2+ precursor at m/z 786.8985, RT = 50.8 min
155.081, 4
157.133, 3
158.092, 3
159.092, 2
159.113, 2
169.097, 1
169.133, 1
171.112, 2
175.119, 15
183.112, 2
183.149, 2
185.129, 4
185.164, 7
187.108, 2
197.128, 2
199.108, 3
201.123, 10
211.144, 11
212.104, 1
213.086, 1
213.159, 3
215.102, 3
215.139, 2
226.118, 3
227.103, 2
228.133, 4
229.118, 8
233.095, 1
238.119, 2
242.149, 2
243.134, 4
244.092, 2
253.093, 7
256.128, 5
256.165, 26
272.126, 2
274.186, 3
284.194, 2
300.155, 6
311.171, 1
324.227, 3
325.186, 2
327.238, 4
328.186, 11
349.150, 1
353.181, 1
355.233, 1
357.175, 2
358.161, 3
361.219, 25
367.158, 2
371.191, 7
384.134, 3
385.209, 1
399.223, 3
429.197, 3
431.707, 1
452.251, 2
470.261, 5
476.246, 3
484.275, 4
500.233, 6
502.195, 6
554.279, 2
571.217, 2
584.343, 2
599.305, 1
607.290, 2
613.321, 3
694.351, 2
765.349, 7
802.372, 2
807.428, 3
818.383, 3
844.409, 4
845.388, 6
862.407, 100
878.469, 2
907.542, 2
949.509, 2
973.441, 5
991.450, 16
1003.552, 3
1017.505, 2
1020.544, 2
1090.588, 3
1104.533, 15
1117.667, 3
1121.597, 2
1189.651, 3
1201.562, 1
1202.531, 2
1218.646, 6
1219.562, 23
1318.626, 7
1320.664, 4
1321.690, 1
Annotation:
175.119  y1 +R
274.186  y2 +V
361.219  y3 +S
476.246  y4 +D
607.290  y5 +M
765.349  y7 +GT
862.407  y8 +P
431.707  y8²⁺
991.450  y9 +E
1104.533  y10 +L
1219.562  y11 +D
1318.626  y12 +V
158.092  y1-NH3
845.388  y8-NH3
973.441  y9-H2O
1202.531  y11-NH3
155.081  int PG
159.113  int SV-CO
169.097  int SV-H2O
185.164  int LV-CO
187.108  int SV
199.108  int EP-CO
201.123  int DL-CO
213.159  int LV
215.102  int VD
215.139  int LE-CO
227.103  int EP
229.118  int DL
233.095  int TM
238.119  int PGT-H2O
243.134  int LE
256.128  int PGT
328.186  int LVD
358.161  int DLE
502.195  int PGTMD
Proposed sequence: [Acetyl]-VLVDLEPGTMDSVR (very high)
PTMs: acetylation on the N-terminus | Order not fixed by the main ion series: V1-L2, G8-T9

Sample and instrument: Sample organism: Homo sapiens. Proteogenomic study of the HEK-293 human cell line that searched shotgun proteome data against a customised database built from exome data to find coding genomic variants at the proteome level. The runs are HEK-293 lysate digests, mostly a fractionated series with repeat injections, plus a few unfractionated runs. MS2 fragmentation method: HCD.